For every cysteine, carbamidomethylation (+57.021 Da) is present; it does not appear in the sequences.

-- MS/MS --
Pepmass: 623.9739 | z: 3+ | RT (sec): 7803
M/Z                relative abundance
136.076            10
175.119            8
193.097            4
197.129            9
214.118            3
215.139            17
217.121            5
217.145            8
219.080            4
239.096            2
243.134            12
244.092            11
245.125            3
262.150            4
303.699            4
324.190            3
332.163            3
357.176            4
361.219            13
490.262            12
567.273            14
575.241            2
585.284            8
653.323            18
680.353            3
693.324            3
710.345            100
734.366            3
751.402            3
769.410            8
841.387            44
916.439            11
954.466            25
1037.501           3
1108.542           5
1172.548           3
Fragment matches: {"y1 +R": 175.119, "y2 +S": 262.150, "y3 +V": 361.219, "y4 +E": 490.262, "y5 +Y": 653.323, "y6 +G": 710.345, "y7 +M": 841.387, "y8 +L": 954.466, "y10 +AM(ox)": 1172.548, "b2 +EL": 243.134, "b5 +VNE": 585.284, "b7 +IA": 769.410, "b8 +M(ox)": 916.439, "y2-17": 245.125, "y6-17": 693.324, "y9-64": 1037.501, "y10-64": 1108.542, "b3-18": 324.190, "b5-18": 567.273, "b6-18": 680.353, "b7-18": 751.402, "a2": 215.139, "VN internal": 214.118, "AM(ox) internal": 219.080, "NE internal": 244.092, "IAM(ox) internal": 332.163, "NEI internal": 357.176, "imm(Y)": 136.076}
Sequences that fit:
#1 ELVNEIAM(ox)LMGYEVSR (99%)
Formula: C80H132N20O27S2
Monoisotopic mass: 1868.9012 Da
Precursor mass error: -0.7 ppm
Explained intensity: 90%
Backbone bonds with an ion: 12 of 15
Taxon: Streptococcus mutans
Neutral mass: 1868.900 Da
Residues whose order the peaks leave open: E1-L2, V3-E5

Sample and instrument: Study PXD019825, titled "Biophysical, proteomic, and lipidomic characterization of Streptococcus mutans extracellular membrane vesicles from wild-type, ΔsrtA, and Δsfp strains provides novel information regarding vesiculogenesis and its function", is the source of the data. The sample originates from Streptococcus mutans serotype C. Recorded for this sample: material: cytoplasmic membrane; medium: Terleckyj defined medium; genotype: sfp deletion. Peptides were generated by digestion with trypsin. Acquisition was done on Q Exactive HF.